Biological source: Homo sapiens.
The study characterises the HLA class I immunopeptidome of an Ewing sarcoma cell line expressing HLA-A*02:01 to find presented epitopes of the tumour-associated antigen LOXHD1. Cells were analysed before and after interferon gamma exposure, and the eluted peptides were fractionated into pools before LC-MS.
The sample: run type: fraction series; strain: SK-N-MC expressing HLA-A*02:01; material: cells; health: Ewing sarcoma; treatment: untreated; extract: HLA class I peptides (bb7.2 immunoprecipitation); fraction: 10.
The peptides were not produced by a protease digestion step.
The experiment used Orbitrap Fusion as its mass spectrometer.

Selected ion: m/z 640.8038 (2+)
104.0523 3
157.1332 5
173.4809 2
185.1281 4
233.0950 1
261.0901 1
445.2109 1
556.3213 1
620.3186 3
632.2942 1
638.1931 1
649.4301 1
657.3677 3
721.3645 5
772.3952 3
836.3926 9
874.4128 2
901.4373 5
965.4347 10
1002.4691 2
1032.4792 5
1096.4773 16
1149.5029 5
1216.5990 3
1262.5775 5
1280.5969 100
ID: ALMEDTGRQM(+15.99)L
Match probability: 0.99
Mods: oxidation on M10
Monoisotopic mass: 1279.5901 Da
Error: +2.3 ppm
Explained intensity: 93%
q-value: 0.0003
Neutral mass: 1279.593 Da
Residues the ladder does not order: A1-L2, G7-R8
Fragment annotation:
104.0523 3 imm(M)
157.1332 5 a(2)
173.4809 2 unassigned
185.1281 4 b(2)
233.0950 1 unassigned
261.0901 1 unassigned
445.2109 1 b(4)
556.3213 1 y(5)-CH4SO
620.3186 3 y(5)
632.2942 1 parent-NH3^2
638.1931 1 unassigned
649.4301 1 unassigned
657.3677 3 y(6)-CH4SO
721.3645 5 y(6)
772.3952 3 y(7)-CH4SO
836.3926 9 y(7)
874.4128 2 b(8)
901.4373 5 y(8)-CH4SO
965.4347 10 y(8)
1002.4691 2 b(9)
1032.4792 5 y(9)-CH4SO
1096.4773 16 y(9)
1149.5029 5 b(10)
1216.5990 3 unassigned
1262.5775 5 unassigned
1280.5969 100 parent